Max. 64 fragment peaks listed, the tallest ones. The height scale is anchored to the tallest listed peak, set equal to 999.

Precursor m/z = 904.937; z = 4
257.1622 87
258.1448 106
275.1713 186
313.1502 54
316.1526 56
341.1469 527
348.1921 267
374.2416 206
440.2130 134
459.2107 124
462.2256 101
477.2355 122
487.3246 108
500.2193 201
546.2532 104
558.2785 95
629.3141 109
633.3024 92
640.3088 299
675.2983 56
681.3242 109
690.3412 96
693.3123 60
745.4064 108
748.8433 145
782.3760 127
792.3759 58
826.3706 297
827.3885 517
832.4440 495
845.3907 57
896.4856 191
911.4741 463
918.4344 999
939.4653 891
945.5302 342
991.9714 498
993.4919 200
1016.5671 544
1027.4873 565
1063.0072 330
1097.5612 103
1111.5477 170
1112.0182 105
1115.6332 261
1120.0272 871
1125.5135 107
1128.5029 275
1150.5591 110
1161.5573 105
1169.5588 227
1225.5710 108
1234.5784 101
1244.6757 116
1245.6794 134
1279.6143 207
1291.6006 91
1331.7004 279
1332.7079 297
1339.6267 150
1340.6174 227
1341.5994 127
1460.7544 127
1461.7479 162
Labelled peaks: y4 = 462.23 | y7 = 827.39 | y9 = 1128.50 | y12++ = 748.84 | y15++ = 918.43 | y16++ = 991.97 | y17++ = 1027.49 | y18++ = 1063.01 | y19++ = 1120.03 | y20++ = 1169.56 | y23++ = 1339.63 | b5 = 500.22 | b8 = 826.37 | b9 = 939.47 | b11 = 1150.56 | b12 = 1279.61 | b12++ = 640.31 | b15++ = 782.38 | y5-NH3 = 546.25 | y21-NH3++ = 1225.57 | b7-NH3++ = 341.15 | b13-NH3++ = 681.32 | a9 = 911.47 | internal PNEV = 440.21
Shortlist:
1) GNDGRPTQLPNEVNAAFPLERPDWDYTTTEGR 90%
Formula: C156H234N46O54; Intensity explained: 57%; Precursor neutral mass: 3615.719 Da

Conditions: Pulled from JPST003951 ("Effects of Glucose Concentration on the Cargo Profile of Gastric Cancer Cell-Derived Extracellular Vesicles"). Taxonomy: Mus musculus. The sample: strain: GAN-KP gastric cancer cells; material: extracellular vesicles from conditioned medium. Protease for the digest: trypsin. The instrument was Q Exactive.